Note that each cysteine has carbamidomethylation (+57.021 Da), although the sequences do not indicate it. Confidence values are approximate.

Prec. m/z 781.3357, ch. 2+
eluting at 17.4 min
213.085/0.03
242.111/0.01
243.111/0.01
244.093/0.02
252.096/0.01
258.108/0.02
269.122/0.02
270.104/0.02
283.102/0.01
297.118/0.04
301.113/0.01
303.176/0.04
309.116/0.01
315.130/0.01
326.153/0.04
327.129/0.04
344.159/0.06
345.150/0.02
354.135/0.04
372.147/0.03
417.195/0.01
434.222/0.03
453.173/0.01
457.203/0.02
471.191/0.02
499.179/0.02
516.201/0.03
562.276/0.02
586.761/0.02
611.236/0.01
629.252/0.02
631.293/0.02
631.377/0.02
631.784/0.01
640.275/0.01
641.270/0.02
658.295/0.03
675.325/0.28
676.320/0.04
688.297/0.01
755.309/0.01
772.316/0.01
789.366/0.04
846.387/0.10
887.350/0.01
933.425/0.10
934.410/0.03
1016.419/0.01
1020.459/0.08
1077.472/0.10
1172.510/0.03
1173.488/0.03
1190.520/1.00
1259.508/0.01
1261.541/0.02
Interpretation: GEGGSPGSSGNP(ox)GAMGAR - 80%; GEGGSPGSSGNPGAM(ox)GAR - 20%
Positional isomers that this scan does not fully resolve.
Matched peaks (first sequence):
| m/z | ion |
|---|---|
| 303.176 | y3+ |
| 434.222 | y4+ |
| 562.276 | y6+ |
| 675.325 | y7+ |
| 789.366 | y8+ |
| 846.387 | y9+ |
| 933.425 | y10+ |
| 1020.459 | y11+ |
| 1077.472 | y12+ |
| 1261.541 | y14+ |
| 631.293 | y14++ |
| 688.297 | y16++ |
| 244.093 | b3+ |
| 301.113 | b4+ |
| 629.252 | b8+ |
| 887.350 | b11+ |
| 1259.508 | b15+ |
| 417.195 | y4-NH3+ |
| 658.295 | y7-NH3+ |
| 283.102 | b4-H2O+ |
| 611.236 | b8-H2O+ |
| 755.309 | b10-H2O+ |
| 772.316 | precursor-H2O++ |

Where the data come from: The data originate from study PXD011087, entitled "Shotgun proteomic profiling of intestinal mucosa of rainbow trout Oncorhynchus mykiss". Sample origin: Oncorhynchus mykiss. Sample details: material: posterior intestinal mucosa; treatment: mock exposure (sterile tryptic soya broth); time: 3 days post exposure; extract: FASP tryptic digest. The digesting enzyme was trypsin. MS used: TripleTOF 5600.